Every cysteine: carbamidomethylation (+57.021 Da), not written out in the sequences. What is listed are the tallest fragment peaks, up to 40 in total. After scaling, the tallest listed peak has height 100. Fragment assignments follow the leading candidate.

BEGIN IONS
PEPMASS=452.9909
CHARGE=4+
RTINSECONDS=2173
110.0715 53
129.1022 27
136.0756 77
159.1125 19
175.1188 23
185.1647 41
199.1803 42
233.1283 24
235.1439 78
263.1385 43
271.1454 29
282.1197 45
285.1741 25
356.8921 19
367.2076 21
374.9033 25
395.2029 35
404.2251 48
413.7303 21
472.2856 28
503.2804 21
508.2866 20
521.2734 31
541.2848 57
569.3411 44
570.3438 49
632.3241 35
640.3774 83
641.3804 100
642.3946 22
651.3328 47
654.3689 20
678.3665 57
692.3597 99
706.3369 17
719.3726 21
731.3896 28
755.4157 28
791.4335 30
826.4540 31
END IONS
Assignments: 136.0756 -> Imm-Y, 541.2848 -> y5, 110.0715 -> Imm-H, 404.2251 -> y4, 651.3328 -> y12++, 282.1197 -> internal GSH, 395.2029 -> b4, 826.4540 -> y8, 521.2734 -> y10++, 271.1454 -> y5++, 755.4157 -> y7, 175.1188 -> y1, 413.7303 -> y8++, 367.2076 -> a4, 508.2866 -> b5, 654.3689 -> y6
Top candidate: LGSHLPYSQATLHGTAR, probability 0.99
Formula: C79H125N25O24
Error: +0.9 ppm
Share of listed intensity explained: 37%
Protein match: pre-mRNA splicing regulator USH1G (USH1G, Q495M9)
Residues the ladder does not order: L1-H4, P6-Y7, S8-Q9, G14-A16

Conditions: The sample originates from Homo sapiens. The peptide ions were fragmented by HCD.